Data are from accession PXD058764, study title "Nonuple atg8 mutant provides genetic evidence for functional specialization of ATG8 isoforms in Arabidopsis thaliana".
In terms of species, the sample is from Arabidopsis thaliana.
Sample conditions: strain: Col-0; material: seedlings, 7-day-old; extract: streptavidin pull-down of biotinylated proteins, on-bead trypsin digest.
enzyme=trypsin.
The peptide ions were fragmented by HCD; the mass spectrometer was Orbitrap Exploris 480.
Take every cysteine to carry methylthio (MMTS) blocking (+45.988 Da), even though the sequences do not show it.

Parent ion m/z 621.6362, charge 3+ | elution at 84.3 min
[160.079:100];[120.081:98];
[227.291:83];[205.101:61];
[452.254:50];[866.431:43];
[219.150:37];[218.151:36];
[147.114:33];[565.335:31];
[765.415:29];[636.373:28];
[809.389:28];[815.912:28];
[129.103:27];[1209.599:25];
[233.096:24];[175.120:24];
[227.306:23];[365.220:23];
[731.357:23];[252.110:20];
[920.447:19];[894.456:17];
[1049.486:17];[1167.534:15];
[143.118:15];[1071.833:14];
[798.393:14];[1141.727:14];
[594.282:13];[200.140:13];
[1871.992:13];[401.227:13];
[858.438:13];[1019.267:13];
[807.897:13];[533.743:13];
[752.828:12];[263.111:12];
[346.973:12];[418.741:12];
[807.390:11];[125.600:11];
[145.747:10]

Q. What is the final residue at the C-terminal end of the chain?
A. K (lysine).

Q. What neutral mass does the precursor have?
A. Evaluating 3 × (m/z − 1.00728) gives 1861.887 Da.

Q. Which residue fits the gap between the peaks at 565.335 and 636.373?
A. Gap of 71.038 observed, consistent with residue mass 71.037 for alanine (A).

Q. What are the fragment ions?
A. {"imm(F)": 120.081, "y1-H2O": 129.103, "y1": 147.114, "y2-H2O": 200.140, "a2": 205.101, "y2": 218.151, "b2": 233.096, "internal NH": 252.110, "y3": 365.220, "y4": 452.254, "y5": 565.335, "y6": 636.373, "y7": 765.415, "y15-NH3(2+)": 807.390, "y15-NH3(2+) 13C": 807.897, "y15(2+)": 815.912, "y16(2+)": 866.431, "y8": 894.456, "y11": 1209.599}

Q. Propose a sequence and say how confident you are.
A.
* MTGINHSDLEEALSFAK 99%

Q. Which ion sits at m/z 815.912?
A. You are looking at y15(2+) at m/z 815.912, which corresponds to the last 15 residues (GINHSDLEEALSFAK), charge 2+.

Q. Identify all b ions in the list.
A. b2.

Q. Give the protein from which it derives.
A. Uncharacterized protein AT4g30990 (F6I18.100, O65551), residues 510 to 526 (shared; other genes: 4).

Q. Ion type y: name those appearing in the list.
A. y1, y2, y3, y4, y5, y6, y7, y8, y11, y15 and y16.